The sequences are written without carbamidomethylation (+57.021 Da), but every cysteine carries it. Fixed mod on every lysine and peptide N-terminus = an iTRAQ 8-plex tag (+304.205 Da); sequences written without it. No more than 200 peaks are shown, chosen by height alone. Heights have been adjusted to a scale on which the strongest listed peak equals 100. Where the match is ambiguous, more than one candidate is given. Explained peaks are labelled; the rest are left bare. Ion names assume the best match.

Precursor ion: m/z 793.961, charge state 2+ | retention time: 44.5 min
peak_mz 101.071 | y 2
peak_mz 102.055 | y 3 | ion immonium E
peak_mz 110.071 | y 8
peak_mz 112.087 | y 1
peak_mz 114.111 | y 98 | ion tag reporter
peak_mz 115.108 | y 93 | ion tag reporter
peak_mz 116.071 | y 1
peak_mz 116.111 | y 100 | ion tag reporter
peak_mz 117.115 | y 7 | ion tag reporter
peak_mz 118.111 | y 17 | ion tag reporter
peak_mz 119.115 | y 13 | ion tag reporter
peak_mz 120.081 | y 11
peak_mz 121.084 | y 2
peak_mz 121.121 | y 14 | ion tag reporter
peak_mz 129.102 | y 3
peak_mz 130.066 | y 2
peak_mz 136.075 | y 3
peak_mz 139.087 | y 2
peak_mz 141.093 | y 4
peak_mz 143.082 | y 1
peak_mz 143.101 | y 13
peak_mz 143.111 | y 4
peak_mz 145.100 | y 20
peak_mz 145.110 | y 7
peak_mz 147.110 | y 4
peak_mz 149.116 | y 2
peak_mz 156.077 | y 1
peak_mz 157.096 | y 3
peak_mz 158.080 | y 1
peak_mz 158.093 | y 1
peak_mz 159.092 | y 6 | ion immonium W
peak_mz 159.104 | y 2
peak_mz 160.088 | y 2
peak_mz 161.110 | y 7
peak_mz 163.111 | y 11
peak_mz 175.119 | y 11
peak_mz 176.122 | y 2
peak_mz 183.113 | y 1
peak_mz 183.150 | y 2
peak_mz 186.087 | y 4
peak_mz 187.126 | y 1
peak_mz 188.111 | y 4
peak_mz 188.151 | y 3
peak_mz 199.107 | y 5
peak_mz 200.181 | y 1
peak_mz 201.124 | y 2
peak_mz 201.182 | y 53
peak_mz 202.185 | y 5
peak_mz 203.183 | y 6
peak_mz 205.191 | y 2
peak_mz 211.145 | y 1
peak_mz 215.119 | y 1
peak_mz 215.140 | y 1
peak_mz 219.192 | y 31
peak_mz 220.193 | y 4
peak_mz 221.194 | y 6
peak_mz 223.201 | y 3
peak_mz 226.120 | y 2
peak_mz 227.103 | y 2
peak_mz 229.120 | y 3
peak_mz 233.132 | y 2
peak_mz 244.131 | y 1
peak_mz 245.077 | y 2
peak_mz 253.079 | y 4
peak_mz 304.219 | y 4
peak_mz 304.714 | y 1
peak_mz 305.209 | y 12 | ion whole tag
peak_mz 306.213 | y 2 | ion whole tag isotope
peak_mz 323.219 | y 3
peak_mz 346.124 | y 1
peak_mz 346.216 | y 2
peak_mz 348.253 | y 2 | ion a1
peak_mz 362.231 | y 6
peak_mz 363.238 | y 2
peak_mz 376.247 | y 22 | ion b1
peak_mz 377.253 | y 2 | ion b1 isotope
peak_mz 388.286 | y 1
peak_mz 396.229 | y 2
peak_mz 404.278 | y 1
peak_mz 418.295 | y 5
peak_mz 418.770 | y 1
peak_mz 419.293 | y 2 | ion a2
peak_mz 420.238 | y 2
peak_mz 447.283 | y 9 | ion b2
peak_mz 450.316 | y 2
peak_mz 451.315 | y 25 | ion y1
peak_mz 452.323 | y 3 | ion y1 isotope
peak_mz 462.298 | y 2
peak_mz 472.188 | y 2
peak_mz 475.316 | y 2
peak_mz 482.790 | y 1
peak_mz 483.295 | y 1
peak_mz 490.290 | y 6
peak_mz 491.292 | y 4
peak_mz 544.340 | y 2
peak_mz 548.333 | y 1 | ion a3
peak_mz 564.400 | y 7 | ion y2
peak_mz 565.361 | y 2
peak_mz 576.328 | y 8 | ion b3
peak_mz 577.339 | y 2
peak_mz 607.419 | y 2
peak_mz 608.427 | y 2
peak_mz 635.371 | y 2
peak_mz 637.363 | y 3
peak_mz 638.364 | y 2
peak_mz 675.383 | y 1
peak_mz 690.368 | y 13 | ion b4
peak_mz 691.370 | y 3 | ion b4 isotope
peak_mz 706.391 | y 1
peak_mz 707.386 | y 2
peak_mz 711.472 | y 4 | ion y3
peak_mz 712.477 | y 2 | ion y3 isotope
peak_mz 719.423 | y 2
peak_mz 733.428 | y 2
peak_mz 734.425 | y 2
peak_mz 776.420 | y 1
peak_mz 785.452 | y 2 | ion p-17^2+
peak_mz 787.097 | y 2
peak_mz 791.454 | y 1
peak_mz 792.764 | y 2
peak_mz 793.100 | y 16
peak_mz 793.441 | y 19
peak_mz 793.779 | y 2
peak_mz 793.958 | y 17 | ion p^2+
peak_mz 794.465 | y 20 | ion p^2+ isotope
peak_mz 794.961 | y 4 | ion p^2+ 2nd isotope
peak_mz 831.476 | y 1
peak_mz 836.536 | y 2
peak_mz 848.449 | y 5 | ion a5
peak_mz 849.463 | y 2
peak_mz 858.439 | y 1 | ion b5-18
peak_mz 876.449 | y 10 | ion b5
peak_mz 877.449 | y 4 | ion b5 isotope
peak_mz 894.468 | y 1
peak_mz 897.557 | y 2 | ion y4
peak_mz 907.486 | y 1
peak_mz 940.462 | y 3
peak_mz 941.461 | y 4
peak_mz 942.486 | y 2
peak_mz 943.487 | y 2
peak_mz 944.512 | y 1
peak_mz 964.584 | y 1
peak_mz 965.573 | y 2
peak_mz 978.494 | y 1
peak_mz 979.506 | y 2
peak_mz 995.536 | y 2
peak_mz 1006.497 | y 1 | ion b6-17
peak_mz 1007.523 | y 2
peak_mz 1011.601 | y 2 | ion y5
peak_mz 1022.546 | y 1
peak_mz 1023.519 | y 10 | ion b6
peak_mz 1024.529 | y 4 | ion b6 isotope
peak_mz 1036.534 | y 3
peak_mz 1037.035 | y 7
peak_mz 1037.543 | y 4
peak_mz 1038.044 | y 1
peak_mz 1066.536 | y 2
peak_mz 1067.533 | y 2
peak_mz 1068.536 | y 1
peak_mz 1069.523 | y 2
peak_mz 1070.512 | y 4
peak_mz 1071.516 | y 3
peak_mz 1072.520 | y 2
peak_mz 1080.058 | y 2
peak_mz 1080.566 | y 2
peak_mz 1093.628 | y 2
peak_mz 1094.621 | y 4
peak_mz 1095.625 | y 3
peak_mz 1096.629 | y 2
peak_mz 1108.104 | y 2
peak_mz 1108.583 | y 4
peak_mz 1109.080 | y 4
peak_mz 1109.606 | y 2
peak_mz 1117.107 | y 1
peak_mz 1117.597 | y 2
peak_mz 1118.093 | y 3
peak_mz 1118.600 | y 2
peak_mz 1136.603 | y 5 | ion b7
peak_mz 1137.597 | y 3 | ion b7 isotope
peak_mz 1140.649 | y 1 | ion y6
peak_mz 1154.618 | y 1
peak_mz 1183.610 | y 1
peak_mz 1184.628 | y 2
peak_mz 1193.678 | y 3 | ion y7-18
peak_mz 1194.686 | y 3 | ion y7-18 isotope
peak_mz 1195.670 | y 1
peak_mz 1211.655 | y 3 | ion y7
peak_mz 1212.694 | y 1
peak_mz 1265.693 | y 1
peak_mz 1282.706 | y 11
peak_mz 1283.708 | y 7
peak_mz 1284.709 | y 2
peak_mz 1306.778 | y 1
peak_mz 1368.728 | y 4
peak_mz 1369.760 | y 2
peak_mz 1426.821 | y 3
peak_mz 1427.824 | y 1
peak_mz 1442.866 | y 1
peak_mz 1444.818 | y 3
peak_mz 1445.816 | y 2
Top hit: AAENWFIK
Match probability: 99%
Modifications: only the fixed ones
Molecular formula: C61[13C]14H115N17[15N]2O18
From protein: NADH dehydrogenase [ubiquinone] 1 beta subcomplex subunit 10 (C7M84_022334, A0A3R7MJN5)
Position in protein: 114-121
Residues the ladder does not order: none

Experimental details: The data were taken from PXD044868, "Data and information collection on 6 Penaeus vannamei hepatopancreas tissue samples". The sample originates from Penaeus vannamei. Sample conditions: material: hepatopancreas; treatment: white spot syndrome virus infection; time: 12 h post infection. The peptides result from digestion with trypsin. Instrument = Q Exactive HF.